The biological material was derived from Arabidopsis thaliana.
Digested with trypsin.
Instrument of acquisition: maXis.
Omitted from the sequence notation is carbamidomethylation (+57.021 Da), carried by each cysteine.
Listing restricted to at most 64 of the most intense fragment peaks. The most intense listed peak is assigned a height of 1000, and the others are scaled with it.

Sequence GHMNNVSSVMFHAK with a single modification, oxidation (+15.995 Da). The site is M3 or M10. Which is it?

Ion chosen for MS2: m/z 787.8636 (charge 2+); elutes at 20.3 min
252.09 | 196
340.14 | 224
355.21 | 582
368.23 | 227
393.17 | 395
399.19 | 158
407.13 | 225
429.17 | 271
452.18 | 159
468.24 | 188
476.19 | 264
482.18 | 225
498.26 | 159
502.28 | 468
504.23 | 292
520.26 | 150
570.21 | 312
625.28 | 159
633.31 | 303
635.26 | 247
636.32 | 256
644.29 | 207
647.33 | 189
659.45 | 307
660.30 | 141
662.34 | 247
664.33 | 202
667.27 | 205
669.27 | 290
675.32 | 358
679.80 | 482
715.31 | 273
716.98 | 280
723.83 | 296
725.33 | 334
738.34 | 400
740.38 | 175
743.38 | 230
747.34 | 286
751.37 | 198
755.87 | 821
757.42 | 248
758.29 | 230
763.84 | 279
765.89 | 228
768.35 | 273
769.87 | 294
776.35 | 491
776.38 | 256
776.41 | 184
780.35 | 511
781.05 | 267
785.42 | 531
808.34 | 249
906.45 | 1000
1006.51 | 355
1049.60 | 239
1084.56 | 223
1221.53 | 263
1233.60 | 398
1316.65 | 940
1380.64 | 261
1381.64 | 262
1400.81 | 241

Looking at b(5) at 570.21, y(8) at 906.45 and y(11) at 1233.60, the match is with M3, not with M10. Answer: M3 (GHM(+15.99)NNVSSVMFHAK).

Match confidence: 99%
Ions assigned:
355.21 y(3)
502.28 y(4)
570.21 b(5)
633.31 y(5)
669.27 b(6)
755.87 parent-CH4SO++
906.45 y(8)
1233.60 y(11)
1316.65 y(12)-CH4SO
1380.64 y(12)